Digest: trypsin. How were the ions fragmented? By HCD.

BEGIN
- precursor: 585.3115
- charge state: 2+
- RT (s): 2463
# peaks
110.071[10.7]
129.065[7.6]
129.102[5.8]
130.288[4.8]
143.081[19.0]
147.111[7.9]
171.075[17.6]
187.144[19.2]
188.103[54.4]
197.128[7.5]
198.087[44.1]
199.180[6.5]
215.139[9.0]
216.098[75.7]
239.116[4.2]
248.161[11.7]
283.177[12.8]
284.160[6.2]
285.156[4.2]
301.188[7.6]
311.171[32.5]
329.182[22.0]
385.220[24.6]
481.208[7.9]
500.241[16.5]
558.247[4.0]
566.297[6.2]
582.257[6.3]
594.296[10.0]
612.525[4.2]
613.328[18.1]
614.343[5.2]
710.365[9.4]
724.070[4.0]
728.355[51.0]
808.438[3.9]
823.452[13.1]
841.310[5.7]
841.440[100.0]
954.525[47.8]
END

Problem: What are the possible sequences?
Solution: NTIIDIDHTK [secure, 99%]

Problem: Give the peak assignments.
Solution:
110.071,H immonium
129.102,y1-H2O
147.111,y1
187.144,internal TI-CO
188.103,a2
197.128,internal TI-H2O
198.087,b2-H2O
215.139,internal TI
216.098,b2
248.161,y2
301.188,a3
311.171,b3-H2O
329.182,b3
385.220,y3
500.241,y4
613.328,y5
728.355,y6
841.440,y7
954.525,y8

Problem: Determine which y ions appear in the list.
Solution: y1, y2, y3, y4, y5, y6, y7 and y8.

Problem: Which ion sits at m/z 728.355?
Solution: The annotation at m/z 728.355 is y6, which stands for the last 6 residues (DIDHTK), charge 1+.

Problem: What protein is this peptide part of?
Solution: Versican core protein (VCAN, P13611), residues 2575 to 2584.

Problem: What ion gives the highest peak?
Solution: The peak at m/z 841.440 is y7: the last 7 residues (IDIDHTK), charge 1+.